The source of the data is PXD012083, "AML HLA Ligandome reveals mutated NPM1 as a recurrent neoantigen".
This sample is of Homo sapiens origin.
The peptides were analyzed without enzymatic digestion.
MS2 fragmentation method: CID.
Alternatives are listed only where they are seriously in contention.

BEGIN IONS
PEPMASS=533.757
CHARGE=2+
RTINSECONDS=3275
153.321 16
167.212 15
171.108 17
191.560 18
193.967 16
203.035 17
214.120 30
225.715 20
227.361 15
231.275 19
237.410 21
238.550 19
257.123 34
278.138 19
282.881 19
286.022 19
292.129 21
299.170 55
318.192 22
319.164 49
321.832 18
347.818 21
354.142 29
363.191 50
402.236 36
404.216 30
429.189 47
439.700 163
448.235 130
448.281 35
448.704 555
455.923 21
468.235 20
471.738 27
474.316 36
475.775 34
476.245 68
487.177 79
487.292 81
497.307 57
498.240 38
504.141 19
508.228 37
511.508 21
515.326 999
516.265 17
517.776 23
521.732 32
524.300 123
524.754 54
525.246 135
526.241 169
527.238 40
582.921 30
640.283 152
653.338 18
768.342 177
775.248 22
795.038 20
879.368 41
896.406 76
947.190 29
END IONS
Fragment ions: 292.129: y2 | 429.189: y3 | 526.241: y4 | 640.283: y5 | 768.342: y6 | 896.406: y7 | 448.704: y7^2 | 498.240: y8^2 | 299.170: b3 | 508.228: y4-H2O | 879.368: y7-NH3 | 439.700: y7-H2O^2 | 524.754: parent-H2O^2 | 525.246: parent-NH3^2 | 257.123: int. QQ
Putative peptide: AVQQNPHSW - 99%
Elemental formula: C47H67N15O14
Matched intensity: 41%
Backbone bonds with an ion: 7 of 8
Protein: Tetratricopeptide repeat protein 33 (TTC33, Q6PID6)
Protein's organism: Homo sapiens
Precursor neutral mass: 1065.499 Da